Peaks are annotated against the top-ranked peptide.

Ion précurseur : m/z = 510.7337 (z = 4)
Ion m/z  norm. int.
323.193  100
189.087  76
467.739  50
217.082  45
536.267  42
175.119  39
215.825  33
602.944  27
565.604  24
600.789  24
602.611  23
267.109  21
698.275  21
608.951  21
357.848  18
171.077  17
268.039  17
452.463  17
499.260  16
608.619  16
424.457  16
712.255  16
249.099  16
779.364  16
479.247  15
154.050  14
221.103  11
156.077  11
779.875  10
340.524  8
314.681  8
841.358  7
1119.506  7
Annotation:
175.119	y1
323.193	y5(2+)
467.739	y8(2+)
536.267	y9(2+)
357.848	y9(3+)
600.789	y10(2+)
565.604	y14(3+)
424.457	y14(4+)
608.619	y15(3+)
217.082	b2
712.255	b6
698.275	b12(2+)
314.681	y5-NH3(2+)
189.087	a2
249.099	internal EH-H2O
267.109	internal EH
608.951	y15(3+)+i
Assignment: SEEHNDKEHSSDKGRER (prob. 0.99)
Modified residues: none
Monoisotopic mass: 2038.9053 Da
Precursor error: +0.2 ppm
Intensity explained: 69%
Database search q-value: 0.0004
Species: Mus musculus
Precursor neutral mass: 2038.906 Da

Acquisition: Species sampled: Mus musculus. Sample conditions: material: nuclear extract; extract: GFP-trap immunoprecipitate. Peptides were produced with trypsin as the protease. Spectra were acquired by HCD fragmentation; the instrument was Q Exactive HF-X.